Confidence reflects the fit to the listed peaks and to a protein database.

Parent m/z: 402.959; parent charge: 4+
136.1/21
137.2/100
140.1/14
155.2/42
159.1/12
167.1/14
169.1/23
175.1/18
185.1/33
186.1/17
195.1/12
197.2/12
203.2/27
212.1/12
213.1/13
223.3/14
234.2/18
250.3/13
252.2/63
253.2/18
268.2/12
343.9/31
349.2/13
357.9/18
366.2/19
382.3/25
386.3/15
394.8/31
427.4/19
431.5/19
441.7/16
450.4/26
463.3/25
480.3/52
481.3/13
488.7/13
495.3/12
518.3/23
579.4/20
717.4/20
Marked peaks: 137.2: y1-H2O+, 155.2: y1+, 234.2: y2-H2O+, 252.2: y2+, 349.2: y3-NH3+, 357.9: b6++, 366.2: y3+, 386.3: b7++ or b3-NH3+, 450.4: b8++, 480.3: y4+, 481.3: y4+ iso1, 518.3: b4+, 579.4: y5+
Proposed sequence: K[+8.0142]EHDPVGQMVNNPK[+8.0142]
Est. probability: 99%
Bonds covered: 8 of 13; Protein's organism: Homo sapiens; Residues the ladder does not order: K1-D4, P5-V6, G7-Q8

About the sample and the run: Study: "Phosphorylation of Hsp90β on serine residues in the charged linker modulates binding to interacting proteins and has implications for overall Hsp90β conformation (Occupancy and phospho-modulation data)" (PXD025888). Sample species: Homo sapiens. Which instrument? Orbitrap Fusion. Expect fragment mass errors of up to 0.5 m/z.